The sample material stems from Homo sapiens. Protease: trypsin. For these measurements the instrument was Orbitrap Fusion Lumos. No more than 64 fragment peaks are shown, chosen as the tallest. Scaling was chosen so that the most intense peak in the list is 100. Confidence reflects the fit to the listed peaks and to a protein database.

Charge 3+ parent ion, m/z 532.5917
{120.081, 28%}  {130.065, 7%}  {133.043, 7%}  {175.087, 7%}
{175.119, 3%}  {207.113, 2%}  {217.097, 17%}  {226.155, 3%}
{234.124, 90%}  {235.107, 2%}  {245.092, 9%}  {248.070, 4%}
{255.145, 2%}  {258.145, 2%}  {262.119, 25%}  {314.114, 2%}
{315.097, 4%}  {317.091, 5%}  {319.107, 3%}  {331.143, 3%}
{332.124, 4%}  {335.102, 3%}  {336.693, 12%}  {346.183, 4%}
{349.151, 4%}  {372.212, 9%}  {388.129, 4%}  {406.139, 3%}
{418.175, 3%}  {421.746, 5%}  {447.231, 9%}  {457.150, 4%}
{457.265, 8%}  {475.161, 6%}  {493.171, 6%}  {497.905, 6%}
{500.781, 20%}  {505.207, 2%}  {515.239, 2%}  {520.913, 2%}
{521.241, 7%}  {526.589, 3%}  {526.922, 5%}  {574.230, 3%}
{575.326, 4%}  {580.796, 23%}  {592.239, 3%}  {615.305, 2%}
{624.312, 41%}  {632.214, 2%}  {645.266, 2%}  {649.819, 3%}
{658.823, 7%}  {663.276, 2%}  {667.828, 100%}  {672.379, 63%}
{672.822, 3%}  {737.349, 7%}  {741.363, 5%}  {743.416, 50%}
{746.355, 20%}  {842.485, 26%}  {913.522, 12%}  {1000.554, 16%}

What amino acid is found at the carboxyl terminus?
R, that is, arginine.

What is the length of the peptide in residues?
Residues: 15.

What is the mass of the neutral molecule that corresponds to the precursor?
M = (m/z − 1.00728) × 3 = 1594.753 Da.

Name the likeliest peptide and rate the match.
NFSSC[Carbamidomethyl]SAVAPKTGNR (confidence 0.99)

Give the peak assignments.
imm F 120.081 | imm C(cam) 133.043 | y1 175.119 | internal FS-CO 207.113 | internal FS-H2O 217.097 | internal PK 226.155 | a2 234.124 | internal FS 235.107 | b2-NH3 245.092 | internal SC[Carbamidomethyl] 248.070 | internal SAV 258.145 | b2 262.119 | internal SSC[Carbamidomethyl]-H2O 317.091 | internal C[Carbamidomethyl]SA 319.107 | b3-H2O 331.143 | b3-NH3 332.124 | internal SSC[Carbamidomethyl] 335.102 | y6 2+ 336.693 | y3 346.183 | b3 349.151 | y7 2+ 372.212 | internal SC[Carbamidomethyl]SA 406.139 | b4-H2O 418.175 | y8 2+ 421.746 | y4 447.231 | y9 2+ 457.265 | y10 2+ 500.781 | precursor-H2O 3+ 526.589 | precursor-NH3 3+ 526.922 | y5 575.326 | y11 2+ 580.796 | y12-H2O 2+ 615.305 | y12 2+ 624.312 | y13-H2O 2+ 658.823 | y13 2+ 667.828 | y6 672.379 | y14 2+ 741.363 | y7 743.416 | y8 842.485 | y9 913.522 | y10 1000.554

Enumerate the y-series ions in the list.
y1, y3, y4, y5, y6, y7, y8, y9, y10, y11, y12, y13 and y14.

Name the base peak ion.
The ion observed at m/z 667.828 is y13 2+. It represents the last 13 residues (SSCSAVAPKTGNR), charge 2+.

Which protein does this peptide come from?
Keratin, type II cuticular Hb5 (KRT85, P78386), residues 17 to 31.